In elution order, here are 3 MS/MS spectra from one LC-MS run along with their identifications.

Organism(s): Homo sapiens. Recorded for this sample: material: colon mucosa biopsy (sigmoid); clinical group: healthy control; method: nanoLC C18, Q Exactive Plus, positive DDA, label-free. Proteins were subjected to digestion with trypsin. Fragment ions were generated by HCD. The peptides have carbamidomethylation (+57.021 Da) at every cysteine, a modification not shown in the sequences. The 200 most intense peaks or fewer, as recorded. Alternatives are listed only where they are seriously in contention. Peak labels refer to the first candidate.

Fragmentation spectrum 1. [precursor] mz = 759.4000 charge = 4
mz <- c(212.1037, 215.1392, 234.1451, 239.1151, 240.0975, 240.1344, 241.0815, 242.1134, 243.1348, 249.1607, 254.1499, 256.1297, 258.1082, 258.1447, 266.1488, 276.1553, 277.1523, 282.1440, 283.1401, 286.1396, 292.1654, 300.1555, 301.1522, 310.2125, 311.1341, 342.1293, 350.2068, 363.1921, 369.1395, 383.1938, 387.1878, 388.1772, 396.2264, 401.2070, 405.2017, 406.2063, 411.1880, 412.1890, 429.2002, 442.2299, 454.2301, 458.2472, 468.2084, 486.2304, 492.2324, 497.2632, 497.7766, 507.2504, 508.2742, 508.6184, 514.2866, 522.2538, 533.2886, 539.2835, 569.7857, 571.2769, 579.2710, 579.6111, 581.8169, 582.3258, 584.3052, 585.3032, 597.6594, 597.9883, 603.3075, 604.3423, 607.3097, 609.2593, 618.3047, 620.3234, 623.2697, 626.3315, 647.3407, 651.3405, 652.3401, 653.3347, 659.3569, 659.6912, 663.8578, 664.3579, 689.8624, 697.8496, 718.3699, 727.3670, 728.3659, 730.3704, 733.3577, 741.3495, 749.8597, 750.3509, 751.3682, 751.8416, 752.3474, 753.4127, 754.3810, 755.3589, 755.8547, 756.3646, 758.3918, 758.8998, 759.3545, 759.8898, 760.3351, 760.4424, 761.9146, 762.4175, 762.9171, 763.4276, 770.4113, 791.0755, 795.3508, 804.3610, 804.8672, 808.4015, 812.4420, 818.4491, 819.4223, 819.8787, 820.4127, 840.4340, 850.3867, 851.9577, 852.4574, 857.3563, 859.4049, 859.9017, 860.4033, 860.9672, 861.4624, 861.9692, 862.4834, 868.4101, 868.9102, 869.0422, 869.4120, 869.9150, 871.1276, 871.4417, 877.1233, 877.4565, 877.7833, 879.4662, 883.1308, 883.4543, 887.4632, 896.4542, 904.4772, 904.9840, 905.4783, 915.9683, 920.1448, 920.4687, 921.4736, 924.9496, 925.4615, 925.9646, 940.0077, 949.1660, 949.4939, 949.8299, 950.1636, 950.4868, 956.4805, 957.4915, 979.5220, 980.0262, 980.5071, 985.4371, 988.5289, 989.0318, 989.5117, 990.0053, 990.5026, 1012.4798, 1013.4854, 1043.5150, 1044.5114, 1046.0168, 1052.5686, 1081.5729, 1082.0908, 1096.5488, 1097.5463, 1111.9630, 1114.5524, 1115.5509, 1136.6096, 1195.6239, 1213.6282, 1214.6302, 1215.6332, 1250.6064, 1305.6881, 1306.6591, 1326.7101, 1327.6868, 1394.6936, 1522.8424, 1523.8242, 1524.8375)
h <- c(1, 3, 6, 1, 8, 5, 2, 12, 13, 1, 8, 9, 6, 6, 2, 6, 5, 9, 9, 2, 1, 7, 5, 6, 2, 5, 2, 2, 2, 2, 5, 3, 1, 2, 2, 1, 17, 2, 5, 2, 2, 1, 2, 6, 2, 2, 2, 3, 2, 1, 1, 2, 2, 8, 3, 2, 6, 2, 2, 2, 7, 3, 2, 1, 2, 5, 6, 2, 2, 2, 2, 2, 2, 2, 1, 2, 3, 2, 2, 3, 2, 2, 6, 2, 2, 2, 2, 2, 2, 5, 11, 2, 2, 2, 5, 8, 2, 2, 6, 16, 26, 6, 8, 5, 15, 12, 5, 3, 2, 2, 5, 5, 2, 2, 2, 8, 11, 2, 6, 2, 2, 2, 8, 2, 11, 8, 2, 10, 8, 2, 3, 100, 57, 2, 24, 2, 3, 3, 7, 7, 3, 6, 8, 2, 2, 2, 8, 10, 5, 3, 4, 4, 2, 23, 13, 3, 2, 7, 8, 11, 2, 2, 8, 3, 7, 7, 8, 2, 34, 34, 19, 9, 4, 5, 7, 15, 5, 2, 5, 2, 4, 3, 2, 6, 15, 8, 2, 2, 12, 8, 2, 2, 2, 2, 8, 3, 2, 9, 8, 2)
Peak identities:
y2 +EK 276.1553
y3 +E 405.2017
y4 +K 533.2886
y5 +N 647.3407
y6 +A 718.3699
y6 3+ 240.1344
y7 +T 819.4223
y8 +H 956.4805
y9 +S 1043.5150
y9 2+ 522.2538
y10 +A 1114.5524
y11 +V 1213.6282
y11 2+ 607.3097
y12 +I 1326.7101
y12 2+ 663.8578
y14 +PV 1522.8424
y14 2+ 761.9146
y14 3+ 508.2742
y15 2+ +T 812.4420
y16 2+ +P 860.9672
y17 2+ +S 904.4772
y18 2+ +A 940.0077
y19 2+ +P 988.5289
y19 3+ 659.3569
y20 2+ +K 1052.5686
y27 3+ 949.1660
b4 388.1772
b26 3+ 877.1233
b27 3+ +E 920.1448
y2-H2O 258.1447
y3-H2O 387.1878
y7-H2O 2+ 401.2070
y10-H2O 1096.5488
y11-H2O 1195.6239
y14-NH3 2+ 753.4127
y16-H2O 2+ 851.9577
y16-NH3 2+ 852.4574
y19-H2O 2+ 979.5220
b3-H2O 242.1134
b7-NH3 741.3495
b26-NH3 2+ 1306.6591
int(PAS) 256.1297
int(TAQ-H2O) 283.1401
int(LDG) 286.1396
int(TAQ) 301.1522
int(PVI) 310.2125
int(SPTP) 383.1938
int(PASPT) 454.2301
y19 3+ 13C 659.6912
y12 2+ 13C 664.3579
y14 2+ 13C 762.4175
y14 2+ 13C2 762.9171
y16 2+ 13C 861.4624
y16 2+ 13C2 861.9692
b26 3+ 13C 877.4565
b26 3+ 13C2 877.7833
y17 2+ 13C 904.9840
y17 2+ 13C2 905.4783
y27 3+ 13C 949.4939
y27 3+ 13C2 949.8299
y27 3+ 13C3 950.1636
y8 13C 957.4915
y19-H2O 2+ 13C 980.0262
y19 2+ 13C 989.0318
y9 13C 1044.5114
y10-H2O 13C 1097.5463
y10 13C 1115.5509
y11 13C 1214.6302
y11 13C2 1215.6332
Best hit: STAQQELDGKPASPTPVIVASHTANKEEK picked at isotope +1
ID confidence: 90%
Next best: none in contention

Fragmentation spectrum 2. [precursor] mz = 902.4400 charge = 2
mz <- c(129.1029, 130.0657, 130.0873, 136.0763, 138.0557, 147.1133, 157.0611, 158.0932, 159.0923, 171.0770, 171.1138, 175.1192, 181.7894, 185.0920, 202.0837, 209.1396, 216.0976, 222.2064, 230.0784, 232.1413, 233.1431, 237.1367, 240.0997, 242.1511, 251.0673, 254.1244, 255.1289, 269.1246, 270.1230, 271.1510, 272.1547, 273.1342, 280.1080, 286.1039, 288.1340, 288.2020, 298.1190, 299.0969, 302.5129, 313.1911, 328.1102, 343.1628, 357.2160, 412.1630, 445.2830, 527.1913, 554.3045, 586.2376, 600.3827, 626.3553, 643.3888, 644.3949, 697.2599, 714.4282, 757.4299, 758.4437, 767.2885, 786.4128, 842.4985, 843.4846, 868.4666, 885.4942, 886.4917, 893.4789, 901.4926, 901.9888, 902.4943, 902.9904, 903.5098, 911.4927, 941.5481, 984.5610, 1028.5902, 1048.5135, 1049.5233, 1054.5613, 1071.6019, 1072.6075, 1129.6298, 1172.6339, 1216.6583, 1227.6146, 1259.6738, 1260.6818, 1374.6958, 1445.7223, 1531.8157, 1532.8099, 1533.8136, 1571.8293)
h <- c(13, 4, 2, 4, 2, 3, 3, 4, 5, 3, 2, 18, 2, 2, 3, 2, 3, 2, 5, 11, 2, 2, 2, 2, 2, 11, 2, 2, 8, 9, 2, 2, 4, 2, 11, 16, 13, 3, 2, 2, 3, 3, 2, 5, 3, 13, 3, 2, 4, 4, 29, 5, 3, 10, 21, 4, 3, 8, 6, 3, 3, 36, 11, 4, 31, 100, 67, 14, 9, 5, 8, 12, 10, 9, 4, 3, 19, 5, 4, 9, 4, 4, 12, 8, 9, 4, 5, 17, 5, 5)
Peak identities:
y1 +R 175.1192
y2 +L 288.2020
y3 +R(+0.98) 445.2830
y5 +PT 643.3888
y6 +N 757.4299
y7 +Q 885.4942
y8 +V 984.5610
y9 +S 1071.6019
y10 +T 1172.6339
y11 +S 1259.6738
y12 +D 1374.6958
y1-NH3 158.0932
y5-NH3 626.3553
y7-NH3 868.4666
y9-NH3 1054.5613
b2-H2O 298.1190
b3-H2O 412.1630
b4-H2O 527.1913
a2 288.1340
int(ND-CO) 202.0837
int(ND) 230.0784
immonium W 159.0923
y5 13C 644.3949
y7 13C 886.4917
y9 13C 1072.6075
y11 13C 1260.6818
Best hit: EWNDSTSVQNPTR(+0.98)LR
ID confidence: 99%
Next best: none in contention

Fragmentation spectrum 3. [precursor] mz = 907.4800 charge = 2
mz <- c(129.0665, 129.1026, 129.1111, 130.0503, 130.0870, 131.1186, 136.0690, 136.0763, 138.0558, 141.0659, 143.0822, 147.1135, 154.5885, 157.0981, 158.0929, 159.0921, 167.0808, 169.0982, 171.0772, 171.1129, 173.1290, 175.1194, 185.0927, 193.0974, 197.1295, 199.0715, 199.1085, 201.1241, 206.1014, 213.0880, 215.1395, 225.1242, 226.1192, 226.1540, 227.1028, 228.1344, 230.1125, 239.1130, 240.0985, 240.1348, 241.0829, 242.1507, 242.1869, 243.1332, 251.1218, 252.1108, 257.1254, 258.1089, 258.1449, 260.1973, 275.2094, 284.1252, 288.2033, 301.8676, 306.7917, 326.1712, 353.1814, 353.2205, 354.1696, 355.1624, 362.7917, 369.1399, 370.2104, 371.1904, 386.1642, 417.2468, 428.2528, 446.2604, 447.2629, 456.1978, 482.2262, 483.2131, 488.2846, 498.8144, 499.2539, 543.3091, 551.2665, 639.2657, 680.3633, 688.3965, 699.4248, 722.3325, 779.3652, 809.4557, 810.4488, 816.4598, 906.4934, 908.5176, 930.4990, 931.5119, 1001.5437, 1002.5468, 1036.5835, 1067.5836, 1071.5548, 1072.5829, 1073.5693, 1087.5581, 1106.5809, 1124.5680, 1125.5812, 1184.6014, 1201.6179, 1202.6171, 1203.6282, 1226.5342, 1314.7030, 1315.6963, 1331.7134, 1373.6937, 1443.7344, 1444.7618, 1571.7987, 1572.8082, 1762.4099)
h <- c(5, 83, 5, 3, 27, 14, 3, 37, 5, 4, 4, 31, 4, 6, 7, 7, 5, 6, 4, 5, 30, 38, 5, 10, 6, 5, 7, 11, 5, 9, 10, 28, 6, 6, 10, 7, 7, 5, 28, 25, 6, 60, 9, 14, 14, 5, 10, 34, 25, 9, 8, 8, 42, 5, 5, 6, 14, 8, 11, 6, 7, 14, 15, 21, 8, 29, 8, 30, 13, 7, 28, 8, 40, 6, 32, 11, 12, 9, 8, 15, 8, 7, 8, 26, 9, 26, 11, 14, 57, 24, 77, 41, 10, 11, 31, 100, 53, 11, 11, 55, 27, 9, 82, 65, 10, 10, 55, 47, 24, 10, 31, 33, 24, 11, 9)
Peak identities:
y1 +R 175.1194
y2 +L 288.2033
y3 +E 417.2468
y4 +A 488.2846
y6 +SL 688.3965
y7 +Q 816.4598
y8 +N 930.4990
y9 +A 1001.5437
y10 +A 1072.5829
y11 +E 1201.6179
y12 +L 1314.7030
y13 +E 1443.7344
y14 +Q 1571.7987
b2 +LQ 242.1507
b3 +Q 370.2104
b4 +E 499.2539
y1-NH3 158.0929
y11-NH3 1184.6014
b2-NH3 225.1242
b3-NH3 353.1814
b4-NH3 482.2262
int(AA) 143.0822
int(SL-CO) 173.1290
int(SL) 201.1241
int(EL-CO) 215.1395
int(QE-CO) 230.1125
int(QE-H2O) 240.0985
int(EL) 243.1332
int(QQ) 257.1254
int(QE) 258.1089
int(QEL) 371.1904
y9 13C 1002.5468
y11 13C 1202.6171
y11 13C2 1203.6282
y12 13C 1315.6963
y14 13C 1572.8082
Best hit: LQQELEAANQSLAELR picked at isotope +1
ID confidence: 90%
Next best: none in contention